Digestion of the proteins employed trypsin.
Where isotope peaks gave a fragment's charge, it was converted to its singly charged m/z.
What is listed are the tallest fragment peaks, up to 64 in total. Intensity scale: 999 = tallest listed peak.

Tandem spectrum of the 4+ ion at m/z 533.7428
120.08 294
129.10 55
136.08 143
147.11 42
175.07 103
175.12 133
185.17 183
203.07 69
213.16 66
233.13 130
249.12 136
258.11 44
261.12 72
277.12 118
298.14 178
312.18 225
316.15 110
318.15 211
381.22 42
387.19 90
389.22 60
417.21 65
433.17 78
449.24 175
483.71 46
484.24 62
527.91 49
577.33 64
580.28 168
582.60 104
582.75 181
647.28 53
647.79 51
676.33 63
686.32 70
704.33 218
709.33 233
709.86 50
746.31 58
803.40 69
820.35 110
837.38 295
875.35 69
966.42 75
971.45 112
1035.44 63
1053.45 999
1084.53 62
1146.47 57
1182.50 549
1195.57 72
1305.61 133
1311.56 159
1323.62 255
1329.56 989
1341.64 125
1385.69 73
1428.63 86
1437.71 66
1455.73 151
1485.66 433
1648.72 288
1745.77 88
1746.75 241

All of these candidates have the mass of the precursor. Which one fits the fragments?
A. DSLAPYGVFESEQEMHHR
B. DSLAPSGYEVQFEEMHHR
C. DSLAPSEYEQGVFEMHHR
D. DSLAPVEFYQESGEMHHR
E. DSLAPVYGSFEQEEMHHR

Option A: DSLAPYGVFESEQEMHHR. Matching the b and y ions to the spectrum gives 22 for A, 12 for B, 12 for C, 12 for D and 16 for E.

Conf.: high
Fragment matches: {"175.12": "y1", "312.18": "y2", "449.24": "y3", "580.28": "y4", "709.33": "y5", "837.38": "y6", "966.42": "y7", "483.71": "y7 2+", "1053.45": "y8", "1182.50": "y9", "1329.56": "y10", "1428.63": "y11", "1485.66": "y12", "1648.72": "y13", "1745.77": "y14", "582.60": "y14 3+", "203.07": "b2", "316.15": "b3", "387.19": "b4", "484.24": "b5", "704.33": "b7", "803.40": "b8", "820.35": "y6-NH3", "1035.44": "y8-H2O", "582.75": "y9-H2O 2+", "1311.56": "y10-H2O", "298.14": "b3-H2O", "686.32": "b7-H2O", "175.07": "a2", "676.33": "a7", "233.13": "int(PY-CO)", "249.12": "int(FE-CO)", "258.11": "int(EQ)", "261.12": "int(PY)", "277.12": "int(FE)", "318.15": "int(PYG)", "417.21": "int(PYGV)", "120.08": "Imm-F", "136.08": "Imm-Y"}